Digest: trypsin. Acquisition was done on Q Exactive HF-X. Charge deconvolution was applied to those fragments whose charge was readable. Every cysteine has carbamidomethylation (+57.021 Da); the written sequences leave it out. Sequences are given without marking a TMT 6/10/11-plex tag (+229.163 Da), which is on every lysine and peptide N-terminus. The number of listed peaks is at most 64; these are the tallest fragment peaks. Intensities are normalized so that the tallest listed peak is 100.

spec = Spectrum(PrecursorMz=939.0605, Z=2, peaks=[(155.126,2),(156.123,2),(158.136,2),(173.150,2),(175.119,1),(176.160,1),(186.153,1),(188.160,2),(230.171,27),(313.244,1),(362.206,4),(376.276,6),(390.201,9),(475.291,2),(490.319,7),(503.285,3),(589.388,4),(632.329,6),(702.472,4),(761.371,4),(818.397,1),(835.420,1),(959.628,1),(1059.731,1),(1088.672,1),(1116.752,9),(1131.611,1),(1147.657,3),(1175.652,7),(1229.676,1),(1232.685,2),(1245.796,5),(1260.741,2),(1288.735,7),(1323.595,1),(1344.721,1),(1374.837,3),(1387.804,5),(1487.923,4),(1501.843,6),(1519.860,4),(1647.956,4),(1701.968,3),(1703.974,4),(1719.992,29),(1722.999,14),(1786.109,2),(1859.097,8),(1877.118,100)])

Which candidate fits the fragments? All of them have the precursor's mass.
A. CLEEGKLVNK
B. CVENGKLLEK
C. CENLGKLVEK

Option A: CLEEGKLVNK. Per candidate, the matched b and y ions number 18 for A, 4 for B and 4 for C.

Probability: 99%
Fragment matches: tag ion = 230.171; a1 = 362.206; y1 = 376.276; b1 = 390.201; a2 = 475.291; y2 = 490.319; b2 = 503.285; y3 = 589.388; b3 = 632.329; y4 = 702.472; b4 = 761.371; b5 = 818.397; y5 = 1059.731; y6 = 1116.752; a6 = 1147.657; b6 = 1175.652; y7 = 1245.796; a7 = 1260.741; b7 = 1288.735; y8 = 1374.837; b8 = 1387.804; y9 = 1487.923; b9 = 1501.843; parent = 1877.118